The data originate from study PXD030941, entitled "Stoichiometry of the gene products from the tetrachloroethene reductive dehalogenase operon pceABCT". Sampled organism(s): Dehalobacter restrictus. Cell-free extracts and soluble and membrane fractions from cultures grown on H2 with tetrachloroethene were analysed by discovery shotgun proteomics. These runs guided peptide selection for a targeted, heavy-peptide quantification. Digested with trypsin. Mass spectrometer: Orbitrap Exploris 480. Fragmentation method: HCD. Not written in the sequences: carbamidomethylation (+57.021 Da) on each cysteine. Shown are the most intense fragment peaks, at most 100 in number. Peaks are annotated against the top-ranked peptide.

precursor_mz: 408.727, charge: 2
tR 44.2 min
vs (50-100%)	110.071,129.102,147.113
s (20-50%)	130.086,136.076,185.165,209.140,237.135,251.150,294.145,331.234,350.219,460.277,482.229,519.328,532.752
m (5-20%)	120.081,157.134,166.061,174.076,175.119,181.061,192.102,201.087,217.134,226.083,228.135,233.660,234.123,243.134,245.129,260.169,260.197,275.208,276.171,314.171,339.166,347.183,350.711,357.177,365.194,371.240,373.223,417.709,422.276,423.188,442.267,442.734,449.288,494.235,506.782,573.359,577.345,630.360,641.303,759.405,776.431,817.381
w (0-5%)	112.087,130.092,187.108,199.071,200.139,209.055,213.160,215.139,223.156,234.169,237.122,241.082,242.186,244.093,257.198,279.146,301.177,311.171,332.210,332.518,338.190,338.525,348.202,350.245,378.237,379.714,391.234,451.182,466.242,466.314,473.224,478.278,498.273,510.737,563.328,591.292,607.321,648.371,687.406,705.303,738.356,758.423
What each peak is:
y1 +K	147.11
y2 +L	260.20
y3 +A	331.23
y4 +E	460.28
y5 +L	573.36
y6 +N	687.41
b2 +EN	244.09
b3 +L	357.18
y1-H2O	129.10
y1-NH3	130.09
y2-H2O	242.19
y4-H2O	442.27
b2-H2O	226.08
b3-H2O	339.17
Assignment: ENLEALK
Match probability: 98%
Molecular formula: C35H61N9O13
Intensity explained: 29%
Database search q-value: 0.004
Protein match: Formate--tetrahydrofolate ligase (fhs, A0A857DEV4)
Taxon: Dehalobacter restrictus
Order not fixed by the main ion series: none
Probably mixed in: VIHVQEPFKK (3+), giving b2 213.16, y2 275.21, b3 350.22, y3 422.28, b4 449.29, y4 519.33, b5 577.35, y5 648.37, y6 776.43